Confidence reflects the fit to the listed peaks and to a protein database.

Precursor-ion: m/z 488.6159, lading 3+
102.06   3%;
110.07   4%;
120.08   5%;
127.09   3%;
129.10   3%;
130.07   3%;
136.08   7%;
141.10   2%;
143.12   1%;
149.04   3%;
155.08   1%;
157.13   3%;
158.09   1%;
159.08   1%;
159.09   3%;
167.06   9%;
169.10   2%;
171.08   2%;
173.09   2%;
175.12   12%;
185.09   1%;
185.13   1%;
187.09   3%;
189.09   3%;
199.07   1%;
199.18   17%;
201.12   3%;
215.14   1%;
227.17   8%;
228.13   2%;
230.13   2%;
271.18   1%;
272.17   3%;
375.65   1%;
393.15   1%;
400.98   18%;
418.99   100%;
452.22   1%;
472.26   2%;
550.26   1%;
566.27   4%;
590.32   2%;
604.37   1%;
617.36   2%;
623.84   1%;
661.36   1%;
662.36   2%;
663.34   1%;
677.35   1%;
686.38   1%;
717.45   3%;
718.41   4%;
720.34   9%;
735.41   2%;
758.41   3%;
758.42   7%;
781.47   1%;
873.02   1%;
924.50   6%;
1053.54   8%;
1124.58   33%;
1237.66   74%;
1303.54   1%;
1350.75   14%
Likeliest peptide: LLIAEAAERPQPR (99%)
Formula: C64H110N20O19 | Explained intensity: 43% | Backbone bonds with an ion: 7 of 12 | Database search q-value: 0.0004 | Source protein: Ribosomal RNA large subunit methyltransferase G (rlmG, Q9HVH4) | Residues: 175-187 | Taxon: Pseudomonas aeruginosa | Precursor neutral mass: 1462.826 Da
Identified fragments: 102.06 = imm(E); 157.13 = internal IA-CO; 158.09 = y1-NH3; 175.12 = y1; 185.13 = internal IA; 199.18 = a2; 227.17 = b2; 272.17 = y2; 924.50 = y8; 1053.54 = y9; 1124.58 = y10; 1237.66 = y11; 1350.75 = y12

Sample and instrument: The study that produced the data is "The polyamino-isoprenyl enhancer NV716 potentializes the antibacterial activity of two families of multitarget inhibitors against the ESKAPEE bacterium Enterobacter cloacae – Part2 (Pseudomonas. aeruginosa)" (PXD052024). Source organism: Pseudomonas aeruginosa BWHPSA046. Experimental condition: strain: PAO1; material: total cell lysate; extract: streptavidin enrichment of desthiobiotin-clicked proteins. Peptides were generated by digestion with trypsin. Measured on Q Exactive Plus. The software merged each recognised isotope cluster into one peak at charge 1.